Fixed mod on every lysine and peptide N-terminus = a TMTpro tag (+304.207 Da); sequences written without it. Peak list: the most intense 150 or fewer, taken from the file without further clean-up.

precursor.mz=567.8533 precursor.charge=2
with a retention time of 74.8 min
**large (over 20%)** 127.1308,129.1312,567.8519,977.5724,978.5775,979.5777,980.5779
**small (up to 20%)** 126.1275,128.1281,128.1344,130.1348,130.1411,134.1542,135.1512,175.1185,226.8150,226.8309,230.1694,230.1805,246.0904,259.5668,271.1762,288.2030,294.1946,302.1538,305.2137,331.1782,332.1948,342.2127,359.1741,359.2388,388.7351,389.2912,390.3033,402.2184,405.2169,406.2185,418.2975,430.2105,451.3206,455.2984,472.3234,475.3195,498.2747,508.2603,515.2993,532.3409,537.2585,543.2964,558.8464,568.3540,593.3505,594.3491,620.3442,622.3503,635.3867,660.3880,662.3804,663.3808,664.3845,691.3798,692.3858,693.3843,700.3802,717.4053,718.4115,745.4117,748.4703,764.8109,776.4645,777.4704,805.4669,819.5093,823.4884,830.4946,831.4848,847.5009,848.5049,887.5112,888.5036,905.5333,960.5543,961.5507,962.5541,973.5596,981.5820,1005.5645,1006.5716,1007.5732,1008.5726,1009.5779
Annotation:
y1 175.1185
y2 288.2030
y3 359.2388
y4 472.3234
y6 660.3880
y7 717.4053
b1 418.2975
b2 475.3195
b3 532.3409
b4 663.3808
b5 776.4645
b6 847.5009
y2-17 271.1762
y3-17 342.2127
y4-17 455.2984
y7-17 700.3802
a1 390.3033
a4 635.3867
a5 748.4703
a6 819.5093
precursor-18^2+ 558.8464
precursor^2+ 567.8519
int. GGM 246.0904
int. GML 302.1538
int. GGML 359.1741
intact tag 305.2137
tag reporter 126.1275
tag reporter 127.1308
tag reporter 128.1281
tag reporter 128.1344
tag reporter 129.1312
tag reporter 130.1348
tag reporter 130.1411
tag reporter 134.1542
tag reporter 135.1512
precursor^2+ iso1 568.3540
b4 iso1 664.3845
y7 iso1 718.4115
b5 iso1 777.4704
b6 iso1 848.5049
Peptide: IGGMLALR [confident]
Calculated monoisotopic mass: 1133.6915 Da; Mass error: +0.4 ppm; Share of listed intensity explained: 57%; Cleavages seen: 7 of 7; Measured neutral mass: 1133.692 Da; Stretches of unproven order: none

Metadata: Cleaved with trypsin. Mass spectrometer used: Orbitrap Fusion Lumos.